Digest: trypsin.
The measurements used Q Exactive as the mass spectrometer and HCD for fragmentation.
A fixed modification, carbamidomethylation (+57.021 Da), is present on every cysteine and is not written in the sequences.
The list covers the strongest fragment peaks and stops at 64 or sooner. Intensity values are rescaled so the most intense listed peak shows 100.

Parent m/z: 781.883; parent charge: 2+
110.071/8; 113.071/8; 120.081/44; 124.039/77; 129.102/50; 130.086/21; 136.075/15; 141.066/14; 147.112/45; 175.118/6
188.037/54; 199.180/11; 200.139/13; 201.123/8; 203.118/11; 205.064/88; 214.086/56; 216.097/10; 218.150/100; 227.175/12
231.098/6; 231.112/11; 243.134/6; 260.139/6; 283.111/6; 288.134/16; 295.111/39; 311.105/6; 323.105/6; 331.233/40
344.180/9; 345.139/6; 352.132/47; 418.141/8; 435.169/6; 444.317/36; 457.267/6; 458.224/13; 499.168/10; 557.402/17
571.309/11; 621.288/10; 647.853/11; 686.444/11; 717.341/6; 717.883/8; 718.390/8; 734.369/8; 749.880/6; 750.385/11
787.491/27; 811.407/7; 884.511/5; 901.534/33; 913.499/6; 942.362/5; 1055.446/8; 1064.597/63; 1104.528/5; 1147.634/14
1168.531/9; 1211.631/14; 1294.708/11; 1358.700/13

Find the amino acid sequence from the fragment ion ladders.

Precursor at m/z 781.883 and 2+, hence neutral mass 1561.751 Da.

y ladder from the C-terminus, baseline water + proton = 19.018:
y1 147.112: +128.094 = K
y2 218.150: +71.038 = A
y3 331.233: +113.083 = L/I
y4 444.317: +113.084 = L/I
y5 557.402: +113.085 = L/I
y6 686.444: +129.042 = E
y7 787.491: +101.047 = T
y8 901.534: +114.043 = N
y9 1064.597: +163.063 = Y
y10 1211.631: +147.034 = M(+15.99)
y11 1358.700: +147.069 = F
What is left from the last y ion to MH+: 204.06 = possibly G + M(+15.99)

Take a proton (1.007) as the start and read the b series from the N-terminus:
b2 205.064: +204.057 = possibly G + M(+15.99)
b3 352.132: +147.068 = F
b4 499.168: +147.036 = M(+15.99)

Combined: [gap 204.057]FM(+15.99)YNTELLLAK. These steps give only the mass of each gap. Mass does not tell L from I, so L stands for either.

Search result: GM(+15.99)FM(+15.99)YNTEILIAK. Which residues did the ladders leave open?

Gap 204.057 -> GM(+15.99) (204.057)
Total: 1561.752 Da calculated, 1561.751 Da from the precursor.

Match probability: 0.99
Peak identities: imm(F) at 120.081, y1-18 at 129.102, y1-17 at 130.086, imm(Y) at 136.075, b2-64 at 141.066, y1 at 147.112, int(IL-28) at 199.180, y2-18 at 200.139, y2-17 at 201.123, b2 at 205.064, int(NT) at 216.097, y2 at 218.150, int(IL) at 227.175, int(TE) at 231.098, int(EI) at 243.134, int(M(+15.99)Y-28) at 283.111, b3-64 at 288.134, int(M(+15.99)F) at 295.111, int(M(+15.99)Y) at 311.105, y3 at 331.233, int(TEI) at 344.180, int(NTE) at 345.139, b3 at 352.132, b4-64 at 435.169, y4 at 444.317, int(TEIL) at 457.267, int(NTEI) at 458.224, b4 at 499.168, y5 at 557.402, y6 at 686.444, p-64^2 at 749.880, p-64^2 M+1 at 750.385, y7 at 787.491, y8-17 at 884.511, y8 at 901.534, b8-64 at 942.362, b9-64 at 1055.446, y9 at 1064.597, y10-64 at 1147.634, b10-64 at 1168.531, y10 at 1211.631, y11-64 at 1294.708, y11 at 1358.700